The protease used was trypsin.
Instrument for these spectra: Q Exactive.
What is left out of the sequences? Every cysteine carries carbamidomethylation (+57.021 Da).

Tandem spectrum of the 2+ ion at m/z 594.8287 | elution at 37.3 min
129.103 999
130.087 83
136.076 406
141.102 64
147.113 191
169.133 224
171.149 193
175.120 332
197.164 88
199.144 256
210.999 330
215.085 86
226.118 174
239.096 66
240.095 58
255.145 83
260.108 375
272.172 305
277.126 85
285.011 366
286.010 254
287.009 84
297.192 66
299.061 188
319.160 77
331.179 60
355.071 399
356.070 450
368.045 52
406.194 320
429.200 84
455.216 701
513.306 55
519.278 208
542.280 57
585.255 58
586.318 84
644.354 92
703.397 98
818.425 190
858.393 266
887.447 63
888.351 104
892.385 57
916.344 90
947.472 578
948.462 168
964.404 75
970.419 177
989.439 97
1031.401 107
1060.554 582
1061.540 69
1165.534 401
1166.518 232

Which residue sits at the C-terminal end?
Lysine (K).

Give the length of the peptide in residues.
11 residues long.

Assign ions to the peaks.
- y1-H2O+, 129.103
- y1-NH3+, 130.087
- y1+, 147.113
- y3+, 319.160
- y4+, 406.194
- int. LEDA, 429.200
- y5+, 519.278
- precursor-NH3++, 586.318
- y7+, 703.397
- y8+, 818.425
- y9+, 947.472
- y10+, 1060.554

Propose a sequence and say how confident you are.
KLEDALLSGDK
Confidence in the match: confident

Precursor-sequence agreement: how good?
The calculated m/z comes out at 594.8272, for an error of +2.6 ppm.

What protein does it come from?
Small ribosomal subunit protein bS20 (rpsT, Q57A81), residues 34 to 44.

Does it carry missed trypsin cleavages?
missed=1; after K1.

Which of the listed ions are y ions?
y1, y3, y4, y5, y7, y8, y9 and y10.